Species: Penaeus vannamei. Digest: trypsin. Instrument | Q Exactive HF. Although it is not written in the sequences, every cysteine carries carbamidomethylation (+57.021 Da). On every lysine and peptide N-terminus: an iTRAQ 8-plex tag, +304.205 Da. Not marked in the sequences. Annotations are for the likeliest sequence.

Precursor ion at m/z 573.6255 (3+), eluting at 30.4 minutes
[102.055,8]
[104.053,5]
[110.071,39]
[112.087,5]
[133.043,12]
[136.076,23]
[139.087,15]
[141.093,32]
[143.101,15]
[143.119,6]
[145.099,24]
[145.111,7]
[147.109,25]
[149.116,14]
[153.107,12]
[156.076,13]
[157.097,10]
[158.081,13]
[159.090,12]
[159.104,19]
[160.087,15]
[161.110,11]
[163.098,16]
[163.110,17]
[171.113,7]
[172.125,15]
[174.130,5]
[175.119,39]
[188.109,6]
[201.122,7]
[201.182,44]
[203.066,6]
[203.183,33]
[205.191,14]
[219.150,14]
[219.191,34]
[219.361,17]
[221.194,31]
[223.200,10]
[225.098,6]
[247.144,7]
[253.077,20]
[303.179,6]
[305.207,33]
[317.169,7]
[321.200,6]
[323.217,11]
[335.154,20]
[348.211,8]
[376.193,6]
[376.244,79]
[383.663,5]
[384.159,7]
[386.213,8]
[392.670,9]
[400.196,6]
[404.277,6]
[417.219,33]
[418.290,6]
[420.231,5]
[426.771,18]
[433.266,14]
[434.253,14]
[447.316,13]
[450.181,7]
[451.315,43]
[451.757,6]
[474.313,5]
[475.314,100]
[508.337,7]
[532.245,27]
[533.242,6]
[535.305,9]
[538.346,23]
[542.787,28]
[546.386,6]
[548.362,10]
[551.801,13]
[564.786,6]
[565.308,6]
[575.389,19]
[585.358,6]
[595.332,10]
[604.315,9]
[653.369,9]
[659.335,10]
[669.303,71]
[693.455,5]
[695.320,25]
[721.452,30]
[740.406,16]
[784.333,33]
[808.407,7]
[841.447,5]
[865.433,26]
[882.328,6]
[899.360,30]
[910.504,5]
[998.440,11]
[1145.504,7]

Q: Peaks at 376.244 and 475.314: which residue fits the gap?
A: For a gap of 99.070, the match is valine (V), with residue mass 99.068.

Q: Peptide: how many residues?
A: The peptide has 12 residues.

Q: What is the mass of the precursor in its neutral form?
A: The neutral mass is 1717.855 Da, from (m/z − 1.00728) × 3.

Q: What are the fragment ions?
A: 475.31 -> b2+; 376.24 -> b1+; 669.30 -> y5+; 110.07 -> imm H; 175.12 -> y1+; 784.33 -> y6+; 417.22 -> y3+; 899.36 -> y7+; 721.45 -> b4+; 532.25 -> y4+; 335.15 -> y5++; 447.32 -> a2+; 998.44 -> y8+; 392.67 -> y6++; 384.16 -> y6-NH3++; 450.18 -> y7++; 1145.50 -> y9+; 546.39 -> a3+; 400.20 -> y3-NH3+; 882.33 -> y7-NH3+; 303.18 -> y2+; 112.09 -> imm R-NH3; 383.66 -> y6-H2O++; 693.46 -> a4+

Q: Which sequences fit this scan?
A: AVVFVDN(+0.98)HDNQR
Match confidence: confident

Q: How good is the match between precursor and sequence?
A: m/z (calc) = 573.6303; error = -8.4 ppm.

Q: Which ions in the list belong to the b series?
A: b1, b2 and b4.

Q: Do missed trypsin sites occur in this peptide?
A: Missed sites: 0.